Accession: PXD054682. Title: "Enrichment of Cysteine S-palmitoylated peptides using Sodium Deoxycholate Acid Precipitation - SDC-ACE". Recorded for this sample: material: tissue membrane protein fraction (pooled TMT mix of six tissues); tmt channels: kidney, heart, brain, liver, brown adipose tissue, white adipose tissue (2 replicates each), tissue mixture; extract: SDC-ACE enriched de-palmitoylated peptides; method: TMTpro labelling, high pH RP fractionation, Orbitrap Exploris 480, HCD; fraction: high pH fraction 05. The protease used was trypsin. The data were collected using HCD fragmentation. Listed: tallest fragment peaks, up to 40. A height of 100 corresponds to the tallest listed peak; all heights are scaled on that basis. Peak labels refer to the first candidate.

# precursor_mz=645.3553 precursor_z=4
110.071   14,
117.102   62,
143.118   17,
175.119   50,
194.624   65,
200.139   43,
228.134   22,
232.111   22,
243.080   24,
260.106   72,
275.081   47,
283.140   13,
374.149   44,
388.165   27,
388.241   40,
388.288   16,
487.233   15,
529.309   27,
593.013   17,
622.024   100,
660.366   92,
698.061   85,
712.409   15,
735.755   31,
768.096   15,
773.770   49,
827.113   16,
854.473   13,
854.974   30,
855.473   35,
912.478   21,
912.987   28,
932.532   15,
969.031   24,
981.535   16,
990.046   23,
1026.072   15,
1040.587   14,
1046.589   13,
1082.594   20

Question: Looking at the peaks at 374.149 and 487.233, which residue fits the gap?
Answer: gap=113.084; residue=leucine or isoleucine (L/I); residue mass=113.084

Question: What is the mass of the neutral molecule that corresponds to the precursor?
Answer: Mass (neutral) 2577.392 Da, computed as (m/z − 1.00728) × 4.

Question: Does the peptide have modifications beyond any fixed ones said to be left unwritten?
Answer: Yes - carbamidomethylation on C2 and a TMTpro tag on K10.

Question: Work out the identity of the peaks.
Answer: y1 175.119, y3^2+ 194.624, int(NL-28) 200.139, int(NL) 228.134, a2 232.111, b2 260.106, int(C[+57.0215]N) 275.081, b3 374.149, int(C[+57.0215]NL) 388.165, y3 388.241, b4 487.233, y10^2+ 529.309, y14^3+ 593.013, y15^3+ 622.024, y16^3+ 660.366, y17^3+ 698.061, y6-17 712.409, y18^3+ 735.755, y19^3+ 773.770, y20^3+ 827.113, y15^2+ 932.532, y16-17^2+ 981.535, y16^2+ 990.046, y10-17 1040.587, y17^2+ 1046.589

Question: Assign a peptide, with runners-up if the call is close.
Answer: VC[+57.0215]NLIDSGTK[+304.2071]EGASILLDGRR (confidence 99%)

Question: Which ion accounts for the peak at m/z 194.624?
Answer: The m/z 194.624 peak is y3^2+, meaning the last 3 residues (GRR), charge 2+.

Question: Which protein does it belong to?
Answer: Methylmalonate-semialdehyde/malonate-semialdehyde dehydrogenase [acylating], mitochondrial (Aldh6a1, Q9EQ20, Mus musculus), residues 367 to 387.

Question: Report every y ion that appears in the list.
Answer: y1, y3, y10, y14, y15, y16, y17, y18, y19 and y20.